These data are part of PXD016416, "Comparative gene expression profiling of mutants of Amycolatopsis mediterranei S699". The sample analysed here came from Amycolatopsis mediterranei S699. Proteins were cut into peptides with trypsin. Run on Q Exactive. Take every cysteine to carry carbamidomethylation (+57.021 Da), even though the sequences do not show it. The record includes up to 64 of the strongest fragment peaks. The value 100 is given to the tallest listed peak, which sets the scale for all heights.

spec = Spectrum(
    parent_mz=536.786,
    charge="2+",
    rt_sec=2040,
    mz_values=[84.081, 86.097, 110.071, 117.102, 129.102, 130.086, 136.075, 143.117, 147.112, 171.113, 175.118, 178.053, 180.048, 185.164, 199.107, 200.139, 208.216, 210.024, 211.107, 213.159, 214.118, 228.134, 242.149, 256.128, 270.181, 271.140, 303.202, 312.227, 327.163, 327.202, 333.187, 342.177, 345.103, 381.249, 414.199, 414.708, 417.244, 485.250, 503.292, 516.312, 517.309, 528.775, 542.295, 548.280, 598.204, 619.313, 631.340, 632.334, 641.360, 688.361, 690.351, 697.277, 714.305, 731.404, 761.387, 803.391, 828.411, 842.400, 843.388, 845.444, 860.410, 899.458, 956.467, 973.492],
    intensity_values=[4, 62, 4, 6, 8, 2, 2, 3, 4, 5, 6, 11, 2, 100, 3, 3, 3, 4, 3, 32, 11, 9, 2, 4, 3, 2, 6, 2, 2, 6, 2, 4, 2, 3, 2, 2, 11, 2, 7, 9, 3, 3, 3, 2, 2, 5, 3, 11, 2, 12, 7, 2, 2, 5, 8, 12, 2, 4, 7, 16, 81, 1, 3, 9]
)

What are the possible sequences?
VLGN(+0.98)GDVNGVK
Confidence: 99%

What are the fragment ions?
84.08 -> Imm-K-NH3; 86.10 -> Imm-L/I; 129.10 -> y1-H2O; 130.09 -> y1-NH3; 143.12 -> LG-CO internal; 147.11 -> y1; 171.11 -> LG internal; 185.16 -> a2; 213.16 -> b2; 214.12 -> VN internal; 270.18 -> b3; 271.14 -> VNG internal; 303.20 -> y3; 345.10 -> GN(+0.98)GD internal; 417.24 -> y4; 516.31 -> y5; 631.34 -> y6; 688.36 -> y7; 803.39 -> y8; 842.40 -> y9-H2O; 843.39 -> y9-NH3; 860.41 -> y9; 956.47 -> y10-NH3; 973.49 -> y10

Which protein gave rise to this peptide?
Large ribosomal subunit protein uL15 (rplO, A0A9R0NRC2), residues 112 to 122.

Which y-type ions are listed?
y1, y3, y4, y5, y6, y7, y8, y9 and y10.

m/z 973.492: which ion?
That's y10 at m/z 973.492, in other words the last 10 residues (LGNGDVNGVK), charge 1+.